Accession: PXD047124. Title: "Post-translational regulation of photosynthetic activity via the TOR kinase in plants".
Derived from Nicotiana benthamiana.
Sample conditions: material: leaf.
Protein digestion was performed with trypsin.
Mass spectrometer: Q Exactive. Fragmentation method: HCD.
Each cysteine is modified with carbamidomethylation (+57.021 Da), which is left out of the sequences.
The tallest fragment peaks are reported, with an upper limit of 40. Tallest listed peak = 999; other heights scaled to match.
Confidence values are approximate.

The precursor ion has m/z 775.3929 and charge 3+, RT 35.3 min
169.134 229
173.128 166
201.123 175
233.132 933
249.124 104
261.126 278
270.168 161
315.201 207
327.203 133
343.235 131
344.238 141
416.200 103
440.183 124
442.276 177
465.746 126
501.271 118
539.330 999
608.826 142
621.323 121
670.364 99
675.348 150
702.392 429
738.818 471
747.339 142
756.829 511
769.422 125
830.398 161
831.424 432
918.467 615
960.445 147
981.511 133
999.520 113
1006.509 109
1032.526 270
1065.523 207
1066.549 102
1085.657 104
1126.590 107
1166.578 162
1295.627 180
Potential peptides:
  M[Oxidation]IPTKPM[Oxidation]VVETFSEYPPLGR (firm)
Modifications: oxidation on M1 and oxidation on M7
Theoretical neutral mass: 2323.1592 Da
Precursor mass error: -1.0 ppm
Bond coverage: 8 of 19
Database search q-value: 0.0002
Measured neutral mass: 2323.157 Da
Order not shown by the fragments: M1-I2, P3-V8, T11-F12, S13-E14, P17-R20
Assignments:
169.134 229 none
173.128 166 none
201.123 175 none
233.132 933 a2
249.124 104 int(TF)
261.126 278 b2
270.168 161 y5 2+
315.201 207 none
327.203 133 int(PTK)
343.235 131 none
344.238 141 none
416.200 103 none
440.183 124 none
442.276 177 y4
465.746 126 b8 2+
501.271 118 none
539.330 999 y5
608.826 142 none
621.323 121 b11-H2O 2+
670.364 99 none
675.348 150 none
702.392 429 y6
738.818 471 none
747.339 142 none
756.829 511 none
769.422 125 none
830.398 161 none
831.424 432 none
918.467 615 y8
960.445 147 none
981.511 133 none
999.520 113 none
1006.509 109 none
1032.526 270 y18 2+
1065.523 207 none
1066.549 102 none
1085.657 104 none
1126.590 107 none
1166.578 162 y10
1295.627 180 y11